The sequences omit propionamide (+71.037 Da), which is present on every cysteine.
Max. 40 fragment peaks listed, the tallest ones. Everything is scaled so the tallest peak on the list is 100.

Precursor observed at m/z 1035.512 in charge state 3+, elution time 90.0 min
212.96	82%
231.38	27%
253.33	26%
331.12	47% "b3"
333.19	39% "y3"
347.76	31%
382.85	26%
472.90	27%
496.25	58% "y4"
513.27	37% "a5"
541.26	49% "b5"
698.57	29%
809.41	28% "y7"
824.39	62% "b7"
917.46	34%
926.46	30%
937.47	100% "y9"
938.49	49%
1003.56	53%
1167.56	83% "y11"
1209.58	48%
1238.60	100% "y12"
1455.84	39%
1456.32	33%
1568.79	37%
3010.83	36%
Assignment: SQDPLPWPM[Oxidation]LAATLETVATEGAEALYTGR 90%
Monoisotopic mass: 3103.5172 Da | Bonds covered: 9 of 28 | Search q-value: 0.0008 | Protein match: Glutathione hydrolase 5 proenzyme (GGT5, A0AAA9TEN6) | Residues: 211-239 | Residues whose order the peaks leave open: S1-D3, P4-L5, P6-W7, P8-V17, T19-E20, G21-A22, E23-L25, T27-R29

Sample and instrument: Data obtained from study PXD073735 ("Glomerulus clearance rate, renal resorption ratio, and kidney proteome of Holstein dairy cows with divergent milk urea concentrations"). The sample originates from Bos taurus. Experimental condition: strain: German Holstein; material: kidney cortex and medulla; medium: total mixed ration, 15% crude protein. The digesting enzyme was trypsin. MS/MS acquired on Q Exactive HF.